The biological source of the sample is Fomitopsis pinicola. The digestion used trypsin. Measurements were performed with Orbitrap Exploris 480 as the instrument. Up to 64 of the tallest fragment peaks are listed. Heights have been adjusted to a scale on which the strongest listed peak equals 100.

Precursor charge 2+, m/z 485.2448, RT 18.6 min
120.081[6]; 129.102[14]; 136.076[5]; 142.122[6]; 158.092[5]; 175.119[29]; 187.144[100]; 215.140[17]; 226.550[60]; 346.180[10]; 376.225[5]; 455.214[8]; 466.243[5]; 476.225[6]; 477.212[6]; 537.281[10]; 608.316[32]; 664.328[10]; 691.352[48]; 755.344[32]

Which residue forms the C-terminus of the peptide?
Arginine, i.e. R.

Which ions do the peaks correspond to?
y1 +R = 175.119; y3 +QY = 466.243; y4 +A = 537.281; y5 +A = 608.316; y6 +M(ox) = 755.344; b2 +TI = 215.140; y1-NH3 = 158.092; y6-CH4SO = 691.352; a2 = 187.144; Imm-Y = 136.076

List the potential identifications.
TIM(ox)AAQYR (prob. 99%)

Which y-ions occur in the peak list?
y1, y3, y4, y5 and y6.